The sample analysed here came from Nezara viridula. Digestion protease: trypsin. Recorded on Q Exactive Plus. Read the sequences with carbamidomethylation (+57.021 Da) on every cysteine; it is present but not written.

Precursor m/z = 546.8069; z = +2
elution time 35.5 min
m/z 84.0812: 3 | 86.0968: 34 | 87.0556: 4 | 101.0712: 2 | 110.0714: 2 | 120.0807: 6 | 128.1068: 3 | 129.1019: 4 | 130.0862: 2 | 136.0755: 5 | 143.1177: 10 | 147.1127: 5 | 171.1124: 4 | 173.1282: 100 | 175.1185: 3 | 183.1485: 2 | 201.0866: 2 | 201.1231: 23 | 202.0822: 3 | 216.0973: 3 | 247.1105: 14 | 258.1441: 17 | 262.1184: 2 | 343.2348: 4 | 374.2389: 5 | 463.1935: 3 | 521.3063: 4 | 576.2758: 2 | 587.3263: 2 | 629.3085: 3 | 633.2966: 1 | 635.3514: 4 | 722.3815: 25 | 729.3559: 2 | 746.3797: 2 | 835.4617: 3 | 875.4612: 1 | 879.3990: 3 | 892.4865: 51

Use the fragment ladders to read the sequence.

Neutral precursor mass: 1091.599 Da, from m/z 546.8069 at charge 2+.

Take water plus a proton (19.018) as the start and read the y series from the C-terminus:
y1 147.1127: +128.0949 = K
y3 374.2389: +227.1262 = possibly A + R, or L/I + N, or Q + V
y4 521.3063: +147.0674 = F
y5 635.3514: +114.0451 = N
y6 722.3815: +87.0301 = S
y7 835.4617: +113.0802 = L/I
y8 892.4865: +57.0248 = G
From: last y ion; to: whole peptide (MH+); difference: 200.12 = possibly L/I + S, or T + V

Series: b; read from: N-terminus; start: a proton (1.007):
b2 201.1231: +200.1158 = possibly L/I + S, or T + V
b3 258.1441: +57.0210 = G

What the steps support is <gap 200.1158>GLSNF<gap 227.1262>K; they leave the rest open. Read L as L or I.

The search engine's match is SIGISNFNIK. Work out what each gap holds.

The gap of 200.1158 is SI, calculated 200.116.
The gap of 227.1262 is NI, calculated 227.127.
Whole peptide: calculated 1091.598 Da, measured 1091.599.

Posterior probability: 99%
Assignments:
ion	m/z
y1	147.1127
y3	374.2389
y4	521.3063
y5	635.3514
y6	722.3815
y7	835.4617
y8	892.4865
b2	201.1231
b3	258.1441
y1-H2O	129.1019
y1-NH3	130.0862
y8-NH3	875.4612
a2	173.1282
internal-IG-CO	143.1177
internal-IG	171.1124
internal-SN	202.0822
internal-NF	262.1184
internal-SNFN	463.1935
K-NH3 immonium	84.0812
L/I immonium	86.0968
N immonium	87.0556
F immonium	120.0807